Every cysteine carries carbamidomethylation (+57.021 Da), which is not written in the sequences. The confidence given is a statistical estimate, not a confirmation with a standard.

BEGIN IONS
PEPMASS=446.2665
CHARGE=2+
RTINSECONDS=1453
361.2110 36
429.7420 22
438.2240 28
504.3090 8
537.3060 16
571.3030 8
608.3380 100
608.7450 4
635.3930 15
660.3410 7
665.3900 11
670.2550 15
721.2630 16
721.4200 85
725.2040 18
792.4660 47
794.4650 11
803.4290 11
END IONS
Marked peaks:
361.2110 y7^2+
537.3060 y5
608.3380 y6
721.4200 y7
792.4660 y8
Leading candidate: VAIAVFSGK
Confidence: 0.99
Theoretical neutral mass: 890.5226 Da; Matched intensity: 62%; Backbone bonds with an ion: 4 of 8; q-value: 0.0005

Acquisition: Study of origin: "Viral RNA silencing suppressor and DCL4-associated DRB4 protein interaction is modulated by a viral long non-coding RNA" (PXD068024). Organism(s): Nicotiana benthamiana. Sample details: material: leaf; treatment: TurboID-EYFP-p14 (bait); extract: streptavidin enrichment of biotinylated proteins; dose: 200 µM biotin; time: 40 h post-infiltration plus 6 h biotin; method: timsTOF Pro 2, DDA. Digestion protease: trypsin.